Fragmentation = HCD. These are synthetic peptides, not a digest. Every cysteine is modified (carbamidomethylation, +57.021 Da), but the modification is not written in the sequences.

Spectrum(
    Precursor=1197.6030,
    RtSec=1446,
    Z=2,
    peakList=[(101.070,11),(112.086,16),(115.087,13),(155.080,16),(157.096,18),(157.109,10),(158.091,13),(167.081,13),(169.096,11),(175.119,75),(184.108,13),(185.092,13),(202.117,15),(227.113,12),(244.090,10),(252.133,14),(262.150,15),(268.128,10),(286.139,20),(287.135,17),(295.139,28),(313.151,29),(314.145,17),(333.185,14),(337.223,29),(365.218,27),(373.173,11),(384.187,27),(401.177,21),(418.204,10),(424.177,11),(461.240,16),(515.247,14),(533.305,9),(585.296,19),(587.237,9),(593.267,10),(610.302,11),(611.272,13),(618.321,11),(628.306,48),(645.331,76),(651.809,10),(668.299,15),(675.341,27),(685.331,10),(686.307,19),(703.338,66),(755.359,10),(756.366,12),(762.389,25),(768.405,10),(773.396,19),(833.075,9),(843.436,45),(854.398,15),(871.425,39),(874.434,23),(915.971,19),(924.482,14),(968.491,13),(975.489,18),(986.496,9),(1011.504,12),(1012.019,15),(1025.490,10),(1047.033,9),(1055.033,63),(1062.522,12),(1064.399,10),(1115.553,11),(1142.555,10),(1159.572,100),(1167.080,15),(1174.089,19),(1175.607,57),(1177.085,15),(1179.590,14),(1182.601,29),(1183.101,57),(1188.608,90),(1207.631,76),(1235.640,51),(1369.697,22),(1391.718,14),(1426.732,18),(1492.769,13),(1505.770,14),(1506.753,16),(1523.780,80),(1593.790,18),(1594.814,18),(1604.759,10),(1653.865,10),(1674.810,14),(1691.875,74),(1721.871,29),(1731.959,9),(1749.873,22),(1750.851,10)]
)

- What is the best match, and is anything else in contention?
  VGESSSRPAPGPLPSTTQPSQASR, secure, 99%

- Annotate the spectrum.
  [(101.070, "imm. Q"), (112.086, "imm. R-NH3"), (155.080, "int(PG)"), (157.096, "b2"), (157.109, "y1-H2O"), (158.091, "y1-NH3"), (167.081, "int(PS-H2O)"), (169.096, "int(PA)"), (175.119, "y1"), (185.092, "int(PS)"), (252.133, "int(PGP)"), (262.150, "y2"), (268.128, "b3-H2O"), (286.139, "b3"), (287.135, "int(SQA)"), (295.139, "int(QPS-H2O)"), (313.151, "int(QPS)"), (333.185, "y3"), (365.218, "int(PGPL)"), (373.173, "b4"), (384.187, "int(PSQA)"), (418.204, "int(SSSR)"), (461.240, "y4"), (515.247, "int(PSTTQ)"), (533.305, "int(PAPGPL)"), (618.321, "b13^2"), (628.306, "y6-NH3"), (645.331, "y6"), (675.341, "a7"), (685.331, "b7-H2O"), (686.307, "b7-NH3"), (703.338, "b7"), (756.366, "y7-NH3"), (762.389, "y15^2"), (773.396, "y7"), (854.398, "b9-NH3"), (871.425, "b9"), (874.434, "y8"), (915.971, "y18-NH3^2"), (924.482, "y18^2"), (968.491, "b10"), (975.489, "y9"), (1011.504, "y20^2"), (1025.490, "b11"), (1055.033, "y21^2"), (1062.522, "y10"), (1142.555, "y11-NH3"), (1159.572, "y11"), (1188.608, "parent-H2O^2"), (1235.640, "b13"), (1369.697, "y13"), (1426.732, "y14"), (1505.770, "y15-H2O"), (1506.753, "y15-NH3"), (1523.780, "y15"), (1594.814, "y16"), (1691.875, "y17"), (1721.871, "a18"), (1749.873, "b18")]

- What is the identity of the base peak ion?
  m/z 1159.572, ion y11, the last 11 residues (PSTTQPSQASR), charge 1+.

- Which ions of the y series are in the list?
  y1, y2, y3, y4, y6, y7, y8, y9, y10, y11, y13, y14, y15, y16, y17, y18, y20 and y21.

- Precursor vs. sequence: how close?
  The theoretical value, m/z 1197.6040, yields a relative error of -0.9 ppm.